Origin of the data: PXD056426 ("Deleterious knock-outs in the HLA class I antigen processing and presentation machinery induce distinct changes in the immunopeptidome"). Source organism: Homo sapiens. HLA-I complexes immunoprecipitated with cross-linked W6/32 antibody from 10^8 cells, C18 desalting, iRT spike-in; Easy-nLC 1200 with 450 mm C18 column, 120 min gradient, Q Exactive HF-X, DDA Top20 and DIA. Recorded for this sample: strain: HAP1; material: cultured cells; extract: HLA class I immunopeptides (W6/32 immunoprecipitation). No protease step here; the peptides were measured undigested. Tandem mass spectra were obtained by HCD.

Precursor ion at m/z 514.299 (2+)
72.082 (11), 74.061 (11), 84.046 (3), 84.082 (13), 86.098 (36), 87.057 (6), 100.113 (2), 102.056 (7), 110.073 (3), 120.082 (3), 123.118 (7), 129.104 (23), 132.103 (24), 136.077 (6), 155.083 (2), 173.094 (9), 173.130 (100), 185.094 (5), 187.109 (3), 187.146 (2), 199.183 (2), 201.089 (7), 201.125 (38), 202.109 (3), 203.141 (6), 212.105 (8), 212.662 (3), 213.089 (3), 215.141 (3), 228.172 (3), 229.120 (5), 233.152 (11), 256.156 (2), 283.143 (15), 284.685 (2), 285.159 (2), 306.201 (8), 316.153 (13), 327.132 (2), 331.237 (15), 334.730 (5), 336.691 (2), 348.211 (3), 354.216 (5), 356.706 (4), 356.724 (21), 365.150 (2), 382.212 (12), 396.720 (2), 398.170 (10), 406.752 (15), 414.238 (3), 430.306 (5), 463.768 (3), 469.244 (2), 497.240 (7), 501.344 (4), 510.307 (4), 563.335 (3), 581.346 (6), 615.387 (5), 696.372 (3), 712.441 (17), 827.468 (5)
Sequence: SLDPNAVKAL - 99%
Cleavages seen: 8 of 9
Protein's organism: Homo sapiens
Precursor neutral mass: 1026.583 Da
Residues the ladder does not order: S1-L2
Annotation: [(132.10, "y1"), (203.14, "y2"), (331.24, "y3"), (430.31, "y4"), (501.34, "y5"), (615.39, "y6"), (712.44, "y7"), (356.72, "y7^2"), (827.47, "y8"), (414.24, "y8^2"), (201.13, "b2"), (316.15, "b3"), (348.21, "y7-NH3^2"), (173.13, "a2"), (185.09, "internal DP-CO"), (212.11, "internal PN"), (213.09, "internal DP"), (228.17, "internal VK"), (229.12, "internal LD"), (283.14, "internal PNA"), (285.16, "internal NAV"), (327.13, "internal DPN"), (382.21, "internal PNAV"), (398.17, "internal DPNA"), (510.31, "internal PNAVK"), (581.35, "internal PNAVKA"), (72.08, "imm(V)"), (84.08, "imm(K-NH3)"), (86.10, "imm(L/I)"), (87.06, "imm(N)")]